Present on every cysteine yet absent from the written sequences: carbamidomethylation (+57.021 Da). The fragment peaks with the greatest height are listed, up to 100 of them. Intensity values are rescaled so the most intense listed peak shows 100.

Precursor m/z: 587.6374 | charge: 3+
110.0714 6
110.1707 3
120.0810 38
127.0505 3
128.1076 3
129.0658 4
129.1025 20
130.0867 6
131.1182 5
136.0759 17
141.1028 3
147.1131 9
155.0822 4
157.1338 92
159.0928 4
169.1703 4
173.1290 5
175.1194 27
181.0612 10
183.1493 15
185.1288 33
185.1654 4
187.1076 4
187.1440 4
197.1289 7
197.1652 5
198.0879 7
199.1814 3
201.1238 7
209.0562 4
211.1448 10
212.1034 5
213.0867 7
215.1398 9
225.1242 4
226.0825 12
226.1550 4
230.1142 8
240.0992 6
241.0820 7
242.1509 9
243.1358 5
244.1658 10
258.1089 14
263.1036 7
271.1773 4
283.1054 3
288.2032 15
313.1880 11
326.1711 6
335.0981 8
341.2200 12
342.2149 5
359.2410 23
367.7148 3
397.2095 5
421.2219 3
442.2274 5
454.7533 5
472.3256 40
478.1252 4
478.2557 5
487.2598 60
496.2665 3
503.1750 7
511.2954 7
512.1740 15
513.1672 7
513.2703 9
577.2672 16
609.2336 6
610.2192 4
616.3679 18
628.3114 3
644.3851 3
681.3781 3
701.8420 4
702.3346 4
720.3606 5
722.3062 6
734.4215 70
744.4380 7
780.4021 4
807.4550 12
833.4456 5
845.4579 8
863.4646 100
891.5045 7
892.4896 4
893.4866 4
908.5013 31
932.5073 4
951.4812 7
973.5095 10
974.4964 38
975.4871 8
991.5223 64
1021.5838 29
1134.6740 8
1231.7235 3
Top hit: QNGDDPLLTYRFPPK (secure)
PTMs: none
Chemical formula: C80H121N21O24
Monoisotopic mass: 1759.8893 Da
Protein match: Prelamin-A/C (LMNA, P02545)
Taxon: Homo sapiens
Measured neutral mass: 1759.890 Da
Fragment annotation:
147.1131 → y1
244.1658 → y2
341.2200 → y3
644.3851 → y5
807.4550 → y6
908.5013 → y7
454.7533 → y7++
1021.5838 → y8
511.2954 → y8++
1134.6740 → y9
1231.7235 → y10
616.3679 → y10++
129.1025 → y1-H2O
130.0867 → y1-NH3
226.1550 → y2-H2O
226.0825 → b2-NH3
283.1054 → b3-NH3
512.1740 → b5-H2O
609.2336 → b6-H2O
610.2192 → b6-NH3
722.3062 → b7-H2O
628.3114 → b11-H2O++
701.8420 → b12-H2O++
702.3346 → b12-NH3++
326.1711 → int. DPL
421.2219 → int. TYR
744.4380 → int. PLLTYR
120.0810 → imm F
136.0759 → imm Y

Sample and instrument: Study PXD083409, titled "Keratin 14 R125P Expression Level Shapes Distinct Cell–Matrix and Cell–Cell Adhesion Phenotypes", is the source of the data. The sample under study is from Homo sapiens. Recorded for this sample: material: integrin adhesion complexes from keratinocytes; time: 72 h culture; extract: DTBP-crosslinked integrin adhesion complex isolation, in-gel trypsin digestion. Proteins were cut into peptides with trypsin. Instrument used: Q Exactive HF.